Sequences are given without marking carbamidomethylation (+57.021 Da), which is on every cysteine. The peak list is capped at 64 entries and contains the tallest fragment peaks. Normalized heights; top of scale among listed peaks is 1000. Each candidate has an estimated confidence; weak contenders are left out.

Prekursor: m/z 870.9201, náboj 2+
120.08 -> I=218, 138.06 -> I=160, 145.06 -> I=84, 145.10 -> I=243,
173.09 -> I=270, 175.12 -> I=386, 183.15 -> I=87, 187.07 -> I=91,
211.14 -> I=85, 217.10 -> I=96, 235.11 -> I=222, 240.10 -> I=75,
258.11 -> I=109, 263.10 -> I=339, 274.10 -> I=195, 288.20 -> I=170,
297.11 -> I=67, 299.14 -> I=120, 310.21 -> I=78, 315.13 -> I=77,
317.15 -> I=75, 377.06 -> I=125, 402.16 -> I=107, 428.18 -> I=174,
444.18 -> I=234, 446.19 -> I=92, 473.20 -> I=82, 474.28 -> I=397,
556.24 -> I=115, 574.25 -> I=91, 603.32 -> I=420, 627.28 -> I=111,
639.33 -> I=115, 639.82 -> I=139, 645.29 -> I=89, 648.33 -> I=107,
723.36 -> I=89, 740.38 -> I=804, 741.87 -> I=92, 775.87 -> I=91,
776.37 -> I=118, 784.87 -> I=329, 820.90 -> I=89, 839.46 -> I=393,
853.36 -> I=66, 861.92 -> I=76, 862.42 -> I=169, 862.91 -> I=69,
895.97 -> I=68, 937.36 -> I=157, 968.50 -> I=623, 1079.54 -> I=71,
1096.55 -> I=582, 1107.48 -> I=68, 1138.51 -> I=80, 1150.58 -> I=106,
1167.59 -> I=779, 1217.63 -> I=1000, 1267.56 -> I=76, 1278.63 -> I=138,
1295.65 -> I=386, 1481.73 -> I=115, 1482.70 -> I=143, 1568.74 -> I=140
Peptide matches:
1. TASGEQAQEVHEWIR [99%]
Molecular formula: C74H113N23O26
Mass error: +1.7 ppm
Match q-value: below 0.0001
Observed mass: 1739.826 Da
Residues the ladder does not order: T1-A2
Peaks accounted for: {"int(SG)": 145.06, "a2": 145.10, "b2": 173.09, "y1": 175.12, "int(GE)": 187.07, "int(EQ-H2O)": 240.10, "int(EQ)": 258.11, "int(SGE)": 274.10, "y2": 288.20, "b4-H2O": 299.14, "int(GEQ)": 315.13, "b4": 317.15, "int(SGEQ)": 402.16, "b5-H2O": 428.18, "b5": 446.19, "y3": 474.28, "b6-H2O": 556.24, "b6": 574.25, "y4": 603.32, "b7-H2O": 627.28, "y10-H2O++": 639.33, "y10-NH3++": 639.82, "b7": 645.29, "y10++": 648.33, "y5-NH3": 723.36, "y5": 740.38, "y13-H2O++": 775.87, "y13-NH3++": 776.37, "y13++": 784.87, "y6": 839.46, "precursor-H2O++": 861.92, "y7": 968.50, "y8-NH3": 1079.54, "y8": 1096.55, "b11": 1138.51, "y9-NH3": 1150.58, "y9": 1167.59, "b12": 1267.56, "y10-NH3": 1278.63, "y10": 1295.65, "y12": 1481.73, "y13": 1568.74}

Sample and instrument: Protein digestion was performed with trypsin. Fragment ions were generated by HCD.